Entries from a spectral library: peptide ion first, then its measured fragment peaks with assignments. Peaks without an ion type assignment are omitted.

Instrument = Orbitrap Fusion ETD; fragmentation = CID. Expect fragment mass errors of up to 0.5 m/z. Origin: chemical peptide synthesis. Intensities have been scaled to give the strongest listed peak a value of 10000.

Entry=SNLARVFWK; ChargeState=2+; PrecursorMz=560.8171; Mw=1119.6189
mz | height | label
----- | ----- | -----
202.13 | 1671 | b2
298.17 | 1014 | b3-NH3
315.20 | 1014 | b3
333.21 | 3071 | y2
460.46 | 2354 | y7^2
480.28 | 1510 | y3
487.78 | 585 | b8^2
517.48 | 1164 | y8^2
542.35 | 1613 | b5
579.35 | 786 | y4
613.45 | 446 | a6
641.43 | 2024 | b6
642.53 | 526 | b6 isotope
735.48 | 1217 | y5
736.58 | 359 | y5 isotope
760.44 | 608 | a7
771.52 | 379 | b7-NH3
788.53 | 10000 | b7
789.49 | 4001 | b7 isotope
806.50 | 3589 | y6
807.52 | 1273 | y6 isotope
919.57 | 1667 | y7
920.56 | 726 | y7 isotope
946.50 | 592 | a8
957.53 | 418 | b8-NH3
974.57 | 8779 | b8
975.57 | 3821 | b8 isotope
Confidence: almost certain, 99%

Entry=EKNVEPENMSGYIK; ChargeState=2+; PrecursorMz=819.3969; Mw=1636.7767
mz | height | label
----- | ----- | -----
240.20 | 340 | b2-H2O
372.20 | 260 | b3
453.23 | 444 | b4-H2O
471.29 | 329 | b4
536.28 | 244 | b9^2
567.37 | 311 | y5
582.30 | 1165 | b5-H2O
600.33 | 1021 | b5
755.09 | 724 | y13^2
810.71 | 6606 | parent-H2O^2
812.45 | 354 | y7
1021.51 | 224 | y9-NH3
1038.49 | 10000 | y9
1039.47 | 3784 | y9 isotope
1149.52 | 397 | y10-H2O
1167.48 | 3203 | y10
1168.48 | 1318 | y10 isotope
1266.59 | 1019 | y11
1267.58 | 486 | y11 isotope
1378.60 | 211 | b12
1380.63 | 1489 | y12
1381.63 | 756 | y12 isotope
1491.66 | 236 | b13
Confidence: almost certain, 99%